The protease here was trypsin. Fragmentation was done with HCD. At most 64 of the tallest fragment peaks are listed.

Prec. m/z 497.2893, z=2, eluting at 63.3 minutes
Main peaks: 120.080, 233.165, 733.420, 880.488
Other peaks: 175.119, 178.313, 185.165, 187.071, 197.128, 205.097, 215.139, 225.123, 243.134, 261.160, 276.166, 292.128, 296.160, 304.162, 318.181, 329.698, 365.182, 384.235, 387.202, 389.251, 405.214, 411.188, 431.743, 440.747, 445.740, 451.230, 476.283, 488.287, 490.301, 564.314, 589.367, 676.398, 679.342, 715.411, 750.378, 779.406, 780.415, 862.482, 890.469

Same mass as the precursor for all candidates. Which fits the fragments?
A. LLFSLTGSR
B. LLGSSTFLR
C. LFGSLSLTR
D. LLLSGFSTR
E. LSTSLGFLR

LFGSLSLTR, candidate C. The number of matched b and y ions is 3 for A, 3 for B, 12 for C, 4 for D and 3 for E.

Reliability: firm, 99%
Peak annotations:
F immonium: 120.080
y(1): 175.119
internal-LT-H2O: 197.128
internal-FG: 205.097
internal-LT: 215.139
a(2): 233.165
b(2): 261.160
y(2): 276.166
internal-FGS: 292.128
b(3): 318.181
y(6)-H2O(2+): 329.698
b(4)-H2O: 387.202
y(3): 389.251
b(4): 405.214
y(8)-H2O(2+): 431.743
y(8)(2+): 440.747
y(4): 476.283
precursor-H2O(2+): 488.287
y(5): 589.367
y(6): 676.398
y(7)-H2O: 715.411
y(7): 733.420
y(8)-H2O: 862.482
y(8): 880.488